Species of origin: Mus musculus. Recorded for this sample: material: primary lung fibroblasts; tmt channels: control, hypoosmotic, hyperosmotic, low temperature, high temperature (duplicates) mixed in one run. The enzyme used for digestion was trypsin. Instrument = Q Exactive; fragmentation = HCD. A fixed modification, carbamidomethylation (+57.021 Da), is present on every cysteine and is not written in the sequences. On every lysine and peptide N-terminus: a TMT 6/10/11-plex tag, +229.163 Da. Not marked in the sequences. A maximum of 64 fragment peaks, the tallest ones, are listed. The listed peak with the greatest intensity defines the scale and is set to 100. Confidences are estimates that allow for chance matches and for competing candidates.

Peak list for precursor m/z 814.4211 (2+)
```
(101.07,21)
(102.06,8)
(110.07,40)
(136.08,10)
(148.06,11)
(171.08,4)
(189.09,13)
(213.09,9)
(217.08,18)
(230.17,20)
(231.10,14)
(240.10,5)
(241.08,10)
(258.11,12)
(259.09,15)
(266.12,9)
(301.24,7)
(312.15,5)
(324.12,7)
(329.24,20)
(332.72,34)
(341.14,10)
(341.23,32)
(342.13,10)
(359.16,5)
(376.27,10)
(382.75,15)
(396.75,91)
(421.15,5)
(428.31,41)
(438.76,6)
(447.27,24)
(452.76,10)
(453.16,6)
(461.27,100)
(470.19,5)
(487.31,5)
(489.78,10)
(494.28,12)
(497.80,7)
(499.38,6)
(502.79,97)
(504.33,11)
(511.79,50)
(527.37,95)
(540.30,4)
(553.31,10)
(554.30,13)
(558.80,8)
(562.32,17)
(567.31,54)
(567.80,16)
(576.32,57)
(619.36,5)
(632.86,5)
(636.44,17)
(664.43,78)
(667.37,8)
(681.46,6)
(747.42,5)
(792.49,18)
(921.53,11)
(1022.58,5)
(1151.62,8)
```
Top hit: VVVHQETEISEE
Conf.: 99%
Mods: only the fixed ones; Molecular formula: C67[13C]4H115N16[15N]O26; Monoisotopic mass: 1626.8304 Da; Precursor mass error: -1.7 ppm; Cleavages seen: 10 of 11; Taxon: Mus musculus; Observed mass: 1626.828 Da; Residues whose order the peaks leave open: S10-E11
Assigned peaks:
```
(101.07,21) = Q immonium
(102.06,8) = E immonium
(110.07,40) = H immonium
(136.08,10) = ?
(148.06,11) = y1
(171.08,4) = ?
(189.09,13) = internal-SE-CO
(213.09,9) = internal-ET-H2O
(217.08,18) = internal-SE
(230.17,20) = tag ion
(231.10,14) = internal-ET
(240.10,5) = internal-QE-H2O
(241.08,10) = ?
(258.11,12) = internal-QE
(259.09,15) = y2-H2O
(266.12,9) = internal-HQ
(301.24,7) = a1
(312.15,5) = ?
(324.12,7) = ?
(329.24,20) = b1
(332.72,34) = ?
(341.14,10) = internal-QET-H2O
(341.23,32) = ?
(342.13,10) = ?
(359.16,5) = internal-QET
(376.27,10) = ?
(382.75,15) = ?
(396.75,91) = ?
(421.15,5) = ?
(428.31,41) = b2
(438.76,6) = ?
(447.27,24) = ?
(452.76,10) = b6-NH3^2
(453.16,6) = ?
(461.27,100) = b6^2
(470.19,5) = ?
(487.31,5) = ?
(489.78,10) = ?
(494.28,12) = ?
(497.80,7) = ?
(499.38,6) = a3
(502.79,97) = b7-H2O^2
(504.33,11) = ?
(511.79,50) = b7^2
(527.37,95) = b3
(540.30,4) = ?
(553.31,10) = ?
(554.30,13) = ?
(558.80,8) = ?
(562.32,17) = ?
(567.31,54) = b8-H2O^2
(567.80,16) = b8-NH3^2
(576.32,57) = b8^2
(619.36,5) = ?
(632.86,5) = b9^2
(636.44,17) = a4
(664.43,78) = b4
(667.37,8) = b10-H2O^2
(681.46,6) = ?
(747.42,5) = ?
(792.49,18) = b5
(921.53,11) = b6
(1022.58,5) = b7
(1151.62,8) = b8
```